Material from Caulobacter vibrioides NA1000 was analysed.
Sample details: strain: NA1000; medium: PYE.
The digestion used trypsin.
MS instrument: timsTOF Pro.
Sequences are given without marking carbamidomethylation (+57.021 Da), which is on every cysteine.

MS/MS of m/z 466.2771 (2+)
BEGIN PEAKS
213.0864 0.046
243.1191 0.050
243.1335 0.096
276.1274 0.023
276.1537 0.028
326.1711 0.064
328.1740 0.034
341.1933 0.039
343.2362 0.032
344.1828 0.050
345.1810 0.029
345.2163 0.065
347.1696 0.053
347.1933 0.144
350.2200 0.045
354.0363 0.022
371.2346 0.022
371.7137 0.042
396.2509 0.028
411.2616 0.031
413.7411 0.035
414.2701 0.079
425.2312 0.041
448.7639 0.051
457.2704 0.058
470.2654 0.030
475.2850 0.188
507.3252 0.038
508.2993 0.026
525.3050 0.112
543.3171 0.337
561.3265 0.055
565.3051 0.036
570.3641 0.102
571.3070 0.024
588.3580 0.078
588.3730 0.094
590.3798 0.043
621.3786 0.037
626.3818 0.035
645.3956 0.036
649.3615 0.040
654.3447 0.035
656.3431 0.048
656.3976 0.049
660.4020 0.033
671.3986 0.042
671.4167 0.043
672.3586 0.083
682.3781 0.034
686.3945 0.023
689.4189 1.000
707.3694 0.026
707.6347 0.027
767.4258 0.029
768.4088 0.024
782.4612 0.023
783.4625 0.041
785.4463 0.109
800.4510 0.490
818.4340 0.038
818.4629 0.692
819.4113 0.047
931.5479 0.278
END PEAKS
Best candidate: IETLKAEK (99%)
Modifications: none; Elemental formula: C41H74N10O14; Calculated mass: 930.5386 Da; Explained intensity: 65%; Backbone bonds with an ion: 7 of 7; Organism: Caulobacter vibrioides; Observed mass: 930.540 Da; Residues the ladder does not order: none
Fragment ions: 689.4189 = y6, 818.4629 = y7, 800.4510 = y7-18, 931.5479 = prec, 475.2850 = y4, 347.1933 = y3, 785.4463 = b7, 570.3641 = y5-18, 243.1335 = b2, 588.3730 = y5, 414.2701 = internal TLKA, 345.2163 = y6^2, 326.1711 = b3-18, 457.2704 = b4, 344.1828 = b3, 656.3976 = b6, 671.4167 = y6-18, 343.2362 = internal TLK, 767.4258 = b7-18, 276.1537 = y2, 768.4088 = b7-17